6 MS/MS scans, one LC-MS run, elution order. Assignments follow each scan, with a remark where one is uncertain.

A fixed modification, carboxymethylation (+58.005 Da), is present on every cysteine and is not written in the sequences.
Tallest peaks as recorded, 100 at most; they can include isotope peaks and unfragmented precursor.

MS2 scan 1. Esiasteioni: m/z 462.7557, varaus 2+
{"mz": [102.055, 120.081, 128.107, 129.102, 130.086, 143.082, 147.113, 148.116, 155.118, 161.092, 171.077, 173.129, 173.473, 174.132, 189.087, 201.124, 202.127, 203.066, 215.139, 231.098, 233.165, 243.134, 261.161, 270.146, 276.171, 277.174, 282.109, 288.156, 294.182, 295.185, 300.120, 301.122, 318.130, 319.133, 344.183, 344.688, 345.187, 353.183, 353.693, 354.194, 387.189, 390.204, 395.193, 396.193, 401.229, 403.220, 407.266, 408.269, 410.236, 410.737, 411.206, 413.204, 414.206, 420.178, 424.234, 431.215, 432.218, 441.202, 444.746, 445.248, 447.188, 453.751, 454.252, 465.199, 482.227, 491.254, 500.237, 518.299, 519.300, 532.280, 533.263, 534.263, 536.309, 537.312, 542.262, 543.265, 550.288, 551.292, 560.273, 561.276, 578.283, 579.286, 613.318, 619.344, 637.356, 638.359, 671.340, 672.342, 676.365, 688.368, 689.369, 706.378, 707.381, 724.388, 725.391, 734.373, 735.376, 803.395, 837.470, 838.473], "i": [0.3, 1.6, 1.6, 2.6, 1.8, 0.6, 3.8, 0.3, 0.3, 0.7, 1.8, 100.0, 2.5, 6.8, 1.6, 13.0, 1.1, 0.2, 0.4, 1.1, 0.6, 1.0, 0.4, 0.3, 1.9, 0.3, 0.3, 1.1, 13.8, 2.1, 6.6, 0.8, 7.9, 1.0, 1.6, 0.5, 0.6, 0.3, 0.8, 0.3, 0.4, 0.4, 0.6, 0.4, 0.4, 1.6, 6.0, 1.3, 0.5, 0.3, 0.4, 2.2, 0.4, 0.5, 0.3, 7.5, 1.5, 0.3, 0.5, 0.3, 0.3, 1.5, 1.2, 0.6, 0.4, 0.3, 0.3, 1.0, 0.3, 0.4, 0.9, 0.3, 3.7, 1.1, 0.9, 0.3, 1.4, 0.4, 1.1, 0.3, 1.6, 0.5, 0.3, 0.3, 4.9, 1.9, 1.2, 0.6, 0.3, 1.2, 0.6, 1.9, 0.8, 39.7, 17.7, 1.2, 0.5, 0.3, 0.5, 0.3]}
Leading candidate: SLSTELFK
Reliability: 0.50
Not ruled out: SLSTEIFK (confidence 0.50)
The I/L forms fit the peaks equally well.
Fragment assignments for the first candidate: E immonium = 102.06, F immonium = 120.08, y1-H2O = 129.10, y1-NH3 = 130.09, y1 = 147.11, y1 iso1 = 148.12, internal ST-CO = 161.09, internal ST-H2O = 171.08, a2 = 173.13, a2 iso1 = 174.13, internal ST = 189.09, b2 = 201.12, b2 iso1 = 202.13, internal EL-CO = 215.14, internal TE = 231.10, internal LF-CO = 233.17, internal EL = 243.13, internal LF = 261.16, b3-H2O = 270.15, y2-H2O = 276.17, y2-H2O iso1 = 277.17, b3 = 288.16, y2 = 294.18, y2 iso1 = 295.19, internal STE-H2O = 300.12, internal STE-H2O iso1 = 301.12, internal STE = 318.13, internal STE iso1 = 319.13, internal TEL = 344.18, internal TEL iso1 = 345.19, y6-H2O++ = 353.69, y6-H2O++ iso1 = 354.19, internal ELF = 390.20, y3 = 407.27, y3 iso1 = 408.27, y7-H2O++ = 410.24, y7-H2O++ iso1 = 410.74, internal LSTE = 431.22, internal LSTE iso1 = 432.22, parent-H2O++ = 453.75, parent-H2O++ iso1 = 454.25, internal TELF = 491.25, b5-H2O = 500.24, y4-H2O = 518.30, y4-H2O iso1 = 519.30, y4 = 536.31, y4 iso1 = 537.31, b6-H2O = 613.32, y5-H2O = 619.34, y5 = 637.36, y5 iso1 = 638.36, y6-H2O = 706.38, y6-H2O iso1 = 707.38, y6 = 724.39, y6 iso1 = 725.39, y7 = 837.47, y7 iso1 = 838.47

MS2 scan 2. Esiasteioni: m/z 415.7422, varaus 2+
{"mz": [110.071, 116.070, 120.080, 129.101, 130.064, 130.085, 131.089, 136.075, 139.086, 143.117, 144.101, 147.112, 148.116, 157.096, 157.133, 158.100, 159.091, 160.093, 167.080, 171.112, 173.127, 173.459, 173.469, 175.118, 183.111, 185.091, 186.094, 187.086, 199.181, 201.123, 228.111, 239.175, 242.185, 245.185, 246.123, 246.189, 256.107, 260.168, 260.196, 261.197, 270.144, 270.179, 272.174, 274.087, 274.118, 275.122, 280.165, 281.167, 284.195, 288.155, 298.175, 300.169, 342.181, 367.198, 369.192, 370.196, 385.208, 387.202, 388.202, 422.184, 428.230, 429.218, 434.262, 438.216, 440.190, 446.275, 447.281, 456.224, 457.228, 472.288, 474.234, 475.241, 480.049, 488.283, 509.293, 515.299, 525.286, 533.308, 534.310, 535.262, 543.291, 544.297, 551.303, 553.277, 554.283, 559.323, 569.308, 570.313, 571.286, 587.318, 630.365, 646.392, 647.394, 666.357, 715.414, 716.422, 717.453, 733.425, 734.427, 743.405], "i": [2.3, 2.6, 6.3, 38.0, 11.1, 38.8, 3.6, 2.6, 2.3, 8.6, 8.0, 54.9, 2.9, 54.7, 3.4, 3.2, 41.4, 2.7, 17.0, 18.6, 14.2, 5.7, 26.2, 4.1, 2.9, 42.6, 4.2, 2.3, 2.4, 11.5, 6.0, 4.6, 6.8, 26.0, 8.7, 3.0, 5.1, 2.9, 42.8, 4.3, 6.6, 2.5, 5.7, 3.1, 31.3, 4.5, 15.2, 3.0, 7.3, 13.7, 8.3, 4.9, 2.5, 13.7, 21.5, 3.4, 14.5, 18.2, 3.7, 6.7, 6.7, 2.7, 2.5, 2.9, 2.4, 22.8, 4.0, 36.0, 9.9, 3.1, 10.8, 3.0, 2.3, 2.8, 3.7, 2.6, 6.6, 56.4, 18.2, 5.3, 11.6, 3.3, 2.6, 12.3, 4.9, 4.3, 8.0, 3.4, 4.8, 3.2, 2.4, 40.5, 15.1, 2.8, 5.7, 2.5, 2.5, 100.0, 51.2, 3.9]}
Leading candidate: PSISWLK
Reliability: 0.90
Monoisotopic mass: 829.4698 Da; Precursor error: +0.1 ppm
Fragment assignments: y1-H2O = 129.10, y1-NH3 = 130.09, y1-NH3 iso1 = 131.09, y1 = 147.11, y1 iso1 = 148.12, a2 = 157.10, a2 iso1 = 158.10, W immonium = 159.09, W immonium iso1 = 160.09, b2-H2O = 167.08, internal SI-CO = 173.13, internal SI-H2O = 183.11, b2 = 185.09, b2 iso1 = 186.09, internal SI = 201.12, y2-H2O = 242.19, internal SW-CO = 246.12, internal SW-H2O = 256.11, y2 = 260.20, y2 iso1 = 261.20, internal SIS-H2O = 270.14, a3 = 270.18, internal WL-CO = 272.17, internal SW = 274.12, internal SW iso1 = 275.12, b3-H2O = 280.17, b3-H2O iso1 = 281.17, internal SIS = 288.16, b3 = 298.18, internal WL = 300.17, b4-H2O = 367.20, internal ISW-H2O = 369.19, internal ISW-H2O iso1 = 370.20, b4 = 385.21, internal ISW = 387.20, internal ISW iso1 = 388.20, y3 = 446.28, y3 iso1 = 447.28, internal SISW = 474.23, internal SISW iso1 = 475.24, y4-H2O = 515.30, y4 = 533.31, y4 iso1 = 534.31, a5 = 543.29, a5 iso1 = 544.30, b5-H2O = 553.28, b5-H2O iso1 = 554.28, b5 = 571.29, y5 = 646.39, y5 iso1 = 647.39, b6-H2O = 666.36, y6-H2O = 715.41, y6-H2O iso1 = 716.42, y6 = 733.43, y6 iso1 = 734.43

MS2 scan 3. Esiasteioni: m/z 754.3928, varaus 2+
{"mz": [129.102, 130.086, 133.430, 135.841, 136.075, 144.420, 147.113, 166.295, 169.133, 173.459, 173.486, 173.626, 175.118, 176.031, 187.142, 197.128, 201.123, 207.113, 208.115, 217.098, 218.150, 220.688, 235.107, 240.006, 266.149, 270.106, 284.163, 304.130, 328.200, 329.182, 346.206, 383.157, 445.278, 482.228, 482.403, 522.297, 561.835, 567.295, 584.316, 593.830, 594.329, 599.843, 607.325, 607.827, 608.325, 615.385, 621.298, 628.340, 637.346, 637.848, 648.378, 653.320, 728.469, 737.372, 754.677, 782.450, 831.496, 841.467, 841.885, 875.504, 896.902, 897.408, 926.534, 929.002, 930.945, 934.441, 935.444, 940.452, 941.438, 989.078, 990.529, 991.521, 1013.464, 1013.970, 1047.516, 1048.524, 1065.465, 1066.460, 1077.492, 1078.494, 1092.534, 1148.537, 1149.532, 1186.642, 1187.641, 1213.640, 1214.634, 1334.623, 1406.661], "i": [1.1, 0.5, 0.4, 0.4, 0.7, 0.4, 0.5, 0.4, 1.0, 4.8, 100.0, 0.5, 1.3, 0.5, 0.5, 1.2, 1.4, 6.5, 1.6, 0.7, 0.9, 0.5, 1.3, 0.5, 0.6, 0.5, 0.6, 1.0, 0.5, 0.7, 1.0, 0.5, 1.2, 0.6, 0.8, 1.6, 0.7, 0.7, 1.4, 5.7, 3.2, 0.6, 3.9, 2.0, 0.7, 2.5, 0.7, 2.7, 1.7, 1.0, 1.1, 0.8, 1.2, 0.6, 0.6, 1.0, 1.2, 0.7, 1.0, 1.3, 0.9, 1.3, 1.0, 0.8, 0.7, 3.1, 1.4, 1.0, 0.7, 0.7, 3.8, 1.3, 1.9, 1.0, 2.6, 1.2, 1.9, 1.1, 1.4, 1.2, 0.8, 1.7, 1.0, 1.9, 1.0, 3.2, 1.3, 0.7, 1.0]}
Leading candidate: FSSPVDM[Oxidation]LGLVQAK
Reliability: 0.99
Monoisotopic mass: 1506.7752 Da; Precursor error: -2.8 ppm
Fragment assignments: y1-H2O = 129.10, y1-NH3 = 130.09, y1 = 147.11, y2-NH3 = 201.12, a2 = 207.11, a2 iso1 = 208.12, b2-H2O = 217.10, y2 = 218.15, b2 = 235.11, b3-H2O = 304.13, y3-H2O = 328.20, y3-NH3 = 329.18, y3 = 346.21, y4 = 445.28, y11++ = 593.83, y11++ iso1 = 594.33, y6 = 615.39, y12-H2O++ = 628.34, y12++ = 637.35, y12++ iso1 = 637.85, y7 = 728.47, y8 = 875.50, y9-CH4SO = 926.53, y9 = 990.53, y11 = 1186.64, y11 iso1 = 1187.64

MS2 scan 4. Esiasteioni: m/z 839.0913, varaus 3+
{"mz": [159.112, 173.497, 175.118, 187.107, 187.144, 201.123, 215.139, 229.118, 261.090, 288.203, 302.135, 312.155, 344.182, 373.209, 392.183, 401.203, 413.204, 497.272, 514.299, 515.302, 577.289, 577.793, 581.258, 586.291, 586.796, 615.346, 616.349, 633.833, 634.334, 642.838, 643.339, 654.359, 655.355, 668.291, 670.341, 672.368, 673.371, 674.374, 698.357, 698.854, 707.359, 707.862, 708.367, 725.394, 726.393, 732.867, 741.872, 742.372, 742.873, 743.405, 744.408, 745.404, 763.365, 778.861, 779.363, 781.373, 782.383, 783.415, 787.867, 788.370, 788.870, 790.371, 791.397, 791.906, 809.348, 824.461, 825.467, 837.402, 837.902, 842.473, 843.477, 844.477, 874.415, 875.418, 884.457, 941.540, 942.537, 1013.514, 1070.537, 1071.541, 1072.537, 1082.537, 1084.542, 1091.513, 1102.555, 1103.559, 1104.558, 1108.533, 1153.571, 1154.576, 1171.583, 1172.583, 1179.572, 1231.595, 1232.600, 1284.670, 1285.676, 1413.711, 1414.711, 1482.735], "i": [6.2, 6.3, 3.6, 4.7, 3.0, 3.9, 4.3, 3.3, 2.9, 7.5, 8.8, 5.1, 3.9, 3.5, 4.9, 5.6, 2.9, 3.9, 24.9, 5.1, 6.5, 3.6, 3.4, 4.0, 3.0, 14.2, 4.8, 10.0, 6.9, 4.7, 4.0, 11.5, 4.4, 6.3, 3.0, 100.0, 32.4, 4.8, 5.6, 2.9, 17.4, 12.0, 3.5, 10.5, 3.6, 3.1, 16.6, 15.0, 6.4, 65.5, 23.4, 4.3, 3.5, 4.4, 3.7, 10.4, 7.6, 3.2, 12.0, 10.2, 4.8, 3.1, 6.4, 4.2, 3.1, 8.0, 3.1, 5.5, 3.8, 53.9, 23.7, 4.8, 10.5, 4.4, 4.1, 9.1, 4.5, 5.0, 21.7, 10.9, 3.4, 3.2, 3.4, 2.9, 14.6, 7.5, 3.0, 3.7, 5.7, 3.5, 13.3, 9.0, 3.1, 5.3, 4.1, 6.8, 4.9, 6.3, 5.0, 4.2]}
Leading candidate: SVDVTEKDPVTLECVVAGTPELR
Reliability: 0.99
Monoisotopic mass: 2514.2523 Da; Precursor error: -0.1 ppm
Fragment assignments: a2 = 159.11, y1 = 175.12, b2 = 187.11, internal TL-CO = 187.14, internal VT = 201.12, internal TL = 215.14, internal CV = 261.09, y2 = 288.20, b3 = 302.14, internal DPV = 312.16, internal TLE = 344.18, a4 = 373.21, b4 = 401.20, internal DPVT = 413.20, y4-NH3 = 497.27, y4 = 514.30, y4 iso1 = 515.30, b11-H2O++ = 577.29, b11-H2O++ iso1 = 577.79, b11++ = 586.29, b11++ iso1 = 586.80, y5 = 615.35, y5 iso1 = 616.35, b12-H2O++ = 633.83, b12-H2O++ iso1 = 634.33, b12++ = 642.84, b12++ iso1 = 643.34, y6-H2O = 654.36, y6 = 672.37, y6 iso1 = 673.37, y6 iso2 = 674.37, b13-H2O++ = 698.36, b13-H2O++ iso1 = 698.85, b13++ = 707.36, b13++ iso1 = 707.86, b13++ iso2 = 708.37, y7-H2O = 725.39, y7-H2O iso1 = 726.39, y7 = 743.41, y7 iso1 = 744.41, b14-H2O++ = 778.86, b14-H2O++ iso1 = 779.36, b14++ = 787.87, b14++ iso1 = 788.37, b14++ iso2 = 788.87, y8-H2O = 824.46, y8-H2O iso1 = 825.47, b15++ = 837.40, b15++ iso1 = 837.90, y8 = 842.47, y8 iso1 = 843.48, y8 iso2 = 844.48, b8 = 874.42, b8 iso1 = 875.42, y9 = 941.54, y9 iso1 = 942.54, b10 = 1070.54, b10 iso1 = 1071.54, b10 iso2 = 1072.54, y10-H2O = 1084.54, y10 = 1102.56, y10 iso1 = 1103.56, y10 iso2 = 1104.56, b11-H2O = 1153.57, b11-H2O iso1 = 1154.58, b11 = 1171.58, b11 iso1 = 1172.58, y11 = 1231.60, y11 iso1 = 1232.60, b12 = 1284.67, b12 iso1 = 1285.68, b13 = 1413.71, b13 iso1 = 1414.71

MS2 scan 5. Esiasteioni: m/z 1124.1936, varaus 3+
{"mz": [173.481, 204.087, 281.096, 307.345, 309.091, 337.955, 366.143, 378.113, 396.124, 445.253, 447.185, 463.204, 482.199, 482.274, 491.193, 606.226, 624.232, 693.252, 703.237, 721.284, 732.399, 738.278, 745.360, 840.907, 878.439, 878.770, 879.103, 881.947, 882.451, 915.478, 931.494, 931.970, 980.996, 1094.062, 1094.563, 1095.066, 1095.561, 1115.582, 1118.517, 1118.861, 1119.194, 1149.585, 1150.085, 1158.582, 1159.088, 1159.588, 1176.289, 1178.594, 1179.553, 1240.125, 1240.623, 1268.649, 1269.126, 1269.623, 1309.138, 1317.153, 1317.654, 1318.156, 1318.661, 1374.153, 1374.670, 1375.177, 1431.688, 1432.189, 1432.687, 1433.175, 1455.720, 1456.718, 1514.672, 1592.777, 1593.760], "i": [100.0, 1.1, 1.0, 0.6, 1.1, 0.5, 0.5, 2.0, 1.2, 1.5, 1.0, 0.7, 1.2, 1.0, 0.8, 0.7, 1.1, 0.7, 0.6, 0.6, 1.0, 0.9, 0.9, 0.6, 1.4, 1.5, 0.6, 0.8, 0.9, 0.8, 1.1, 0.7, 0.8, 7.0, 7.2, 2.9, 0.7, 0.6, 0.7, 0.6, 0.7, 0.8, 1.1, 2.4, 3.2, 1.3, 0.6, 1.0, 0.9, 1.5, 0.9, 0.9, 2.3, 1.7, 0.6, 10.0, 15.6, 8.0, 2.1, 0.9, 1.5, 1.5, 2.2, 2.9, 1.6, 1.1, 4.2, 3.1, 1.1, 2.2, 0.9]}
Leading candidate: CFSIDNPGYEPEVVAVHPGGETVAVGGADGNVR
Reliability: 0.90
Monoisotopic mass: 3369.5572 Da; Precursor error: +0.5 ppm
Fragment assignments: a2 = 281.10, b2 = 309.09, b3-H2O = 378.11, b3 = 396.12, y4 = 445.25, internal PGYE = 447.19, b4-H2O = 491.19, b5-H2O = 606.23, b5 = 624.23, b6 = 738.28, y8 = 745.36, y19++ = 881.95, y19++ iso1 = 882.45, y23++ = 1094.06, y23++ iso1 = 1094.56, y23++ iso2 = 1095.07, y23++ iso3 = 1095.56, y12 = 1115.58, parent-NH3+++ = 1118.52, parent-NH3+++ iso1 = 1118.86, parent-NH3+++ iso2 = 1119.19, y24-H2O++ = 1149.59, y24-H2O++ iso1 = 1150.09, y24++ = 1158.58, y24++ iso1 = 1159.09, y24++ iso2 = 1159.59, y25++ = 1240.13, y25++ iso1 = 1240.62, y27++ = 1317.15, y27++ iso1 = 1317.65, y27++ iso2 = 1318.16, y27++ iso3 = 1318.66, y29++ = 1431.69, y29++ iso1 = 1432.19, y29++ iso2 = 1432.69, y16 = 1455.72, y16 iso1 = 1456.72, y17 = 1592.78

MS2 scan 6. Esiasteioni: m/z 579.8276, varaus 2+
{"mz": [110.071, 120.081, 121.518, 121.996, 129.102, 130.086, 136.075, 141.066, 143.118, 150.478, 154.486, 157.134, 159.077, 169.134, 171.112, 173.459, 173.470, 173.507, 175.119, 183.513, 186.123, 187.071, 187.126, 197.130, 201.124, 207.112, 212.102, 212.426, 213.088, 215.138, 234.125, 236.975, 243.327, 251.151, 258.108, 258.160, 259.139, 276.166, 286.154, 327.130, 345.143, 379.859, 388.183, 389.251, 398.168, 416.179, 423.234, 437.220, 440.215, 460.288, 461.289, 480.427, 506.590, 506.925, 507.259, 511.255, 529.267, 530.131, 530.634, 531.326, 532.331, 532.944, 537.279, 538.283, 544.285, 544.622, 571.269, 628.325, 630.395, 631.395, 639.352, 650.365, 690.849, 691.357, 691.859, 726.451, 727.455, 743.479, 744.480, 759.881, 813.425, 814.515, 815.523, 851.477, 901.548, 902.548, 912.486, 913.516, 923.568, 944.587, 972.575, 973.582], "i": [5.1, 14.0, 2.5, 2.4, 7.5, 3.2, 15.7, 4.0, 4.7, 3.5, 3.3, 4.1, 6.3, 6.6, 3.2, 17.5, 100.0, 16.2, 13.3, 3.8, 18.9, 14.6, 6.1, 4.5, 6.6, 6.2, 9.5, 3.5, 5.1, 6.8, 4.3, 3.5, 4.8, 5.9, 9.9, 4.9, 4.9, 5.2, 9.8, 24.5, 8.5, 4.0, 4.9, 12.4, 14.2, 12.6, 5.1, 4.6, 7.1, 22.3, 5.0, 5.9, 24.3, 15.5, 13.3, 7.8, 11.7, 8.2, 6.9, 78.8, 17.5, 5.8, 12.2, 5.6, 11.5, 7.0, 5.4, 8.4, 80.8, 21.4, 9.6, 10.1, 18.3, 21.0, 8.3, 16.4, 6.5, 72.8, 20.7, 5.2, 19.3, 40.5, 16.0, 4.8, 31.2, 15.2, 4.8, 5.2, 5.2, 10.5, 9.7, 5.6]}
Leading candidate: ADASALVAALTR
Reliability: 0.99
Monoisotopic mass: 1157.6404 Da; Precursor error: +0.2 ppm
Fragment assignments: internal VA-CO = 143.12, a2 = 159.08, internal VA = 171.11, y1 = 175.12, b2 = 187.07, internal LT-H2O = 197.13, internal LT = 215.14, b3 = 258.11, y2-H2O = 258.16, y2-NH3 = 259.14, y2 = 276.17, b4-H2O = 327.13, b4 = 345.14, a5 = 388.18, y3 = 389.25, b5-H2O = 398.17, b5 = 416.18, y4 = 460.29, y4 iso1 = 461.29, b6-H2O = 511.26, b6 = 529.27, y5 = 531.33, y5 iso1 = 532.33, b7 = 628.33, y6 = 630.40, y6 iso1 = 631.40, y7-NH3 = 726.45, y7-NH3 iso1 = 727.46, y7 = 743.48, y7 iso1 = 744.48, y8 = 814.52, y8 iso1 = 815.52, y9 = 901.55, y9 iso1 = 902.55, y10 = 972.58, y10 iso1 = 973.58

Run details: The origin of the sample is Sus scrofa. Recorded for this sample: material: vocal fold; treatment: decellularized. Cleavage enzyme: trypsin. Instrument: Orbitrap Fusion.